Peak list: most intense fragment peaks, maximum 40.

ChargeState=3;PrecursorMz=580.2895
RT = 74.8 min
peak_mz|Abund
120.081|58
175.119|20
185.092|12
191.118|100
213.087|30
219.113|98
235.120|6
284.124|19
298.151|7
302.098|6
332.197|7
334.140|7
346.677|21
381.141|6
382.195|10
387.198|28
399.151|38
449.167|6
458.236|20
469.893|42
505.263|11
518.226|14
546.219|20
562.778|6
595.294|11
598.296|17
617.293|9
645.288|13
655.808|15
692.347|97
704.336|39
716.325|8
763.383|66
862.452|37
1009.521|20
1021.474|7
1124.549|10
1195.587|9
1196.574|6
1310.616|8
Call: AFLPDADFVAPHAPDR (confidence 99%)
Error: -0.5 ppm | Intensity explained: 95% | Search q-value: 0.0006 | Order not fixed by the main ion series: A1-F2, P14-D15
Fragment annotation:
imm. F	120.081
y1	175.119
internal PD-28	185.092
a2	191.118
internal PD	213.087
b2	219.113
internal PH	235.120
internal PDA	284.124
y5^2	298.151
internal DAD	302.098
b3	332.197
internal ADF	334.140
y6^2	346.677
y7^2	382.195
y3	387.198
internal PDAD	399.151
internal DADF	449.167
y4	458.236
y13^3	469.893
y9^2	505.263
internal PDADF	546.219
y10^2	562.778
y5	595.294
y11^2	598.296
internal PDADFV	645.288
y12^2	655.808
y6	692.347
y13^2	704.336
y7	763.383
y8	862.452
y9	1009.521
y10	1124.549
y11	1195.587
y12	1310.616

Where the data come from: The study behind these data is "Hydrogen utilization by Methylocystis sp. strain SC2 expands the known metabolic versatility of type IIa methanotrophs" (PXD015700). Taxonomy: Methylocystis hydrogenophila. Conditions of this sample: strain: SC2; material: cells. The proteins underwent trypsin digestion. Which instrument? Q Exactive.